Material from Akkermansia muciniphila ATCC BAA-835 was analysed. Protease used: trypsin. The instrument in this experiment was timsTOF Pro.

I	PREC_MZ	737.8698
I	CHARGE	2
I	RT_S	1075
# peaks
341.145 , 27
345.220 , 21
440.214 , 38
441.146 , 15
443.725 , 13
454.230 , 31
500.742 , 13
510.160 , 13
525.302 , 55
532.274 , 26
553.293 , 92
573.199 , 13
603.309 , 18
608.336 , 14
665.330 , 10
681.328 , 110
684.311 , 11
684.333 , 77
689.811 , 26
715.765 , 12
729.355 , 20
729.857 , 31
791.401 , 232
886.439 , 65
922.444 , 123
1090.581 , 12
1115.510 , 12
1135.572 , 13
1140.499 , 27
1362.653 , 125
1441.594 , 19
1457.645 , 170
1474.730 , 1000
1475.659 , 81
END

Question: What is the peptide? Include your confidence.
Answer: LPENVMPAYDGLR
Chance of being right: 99%

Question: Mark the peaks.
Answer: internal PEN 341.145 | y3 345.220 | internal PENV 440.214 | b4 454.230 | a5 525.302 | b5 553.293 | y12^2 681.328 | b6 684.333 | precursor-NH3^2 729.355 | precursor-NH3^2 isotope 729.857 | y7 791.401 | y8 922.444 | y10 1135.572 | precursor 1474.730
Probable second peptide in the scan: QMTDNPWADIER (2+), giving y4 532.274 | y5 603.309 | y7 886.439 | y9 1115.510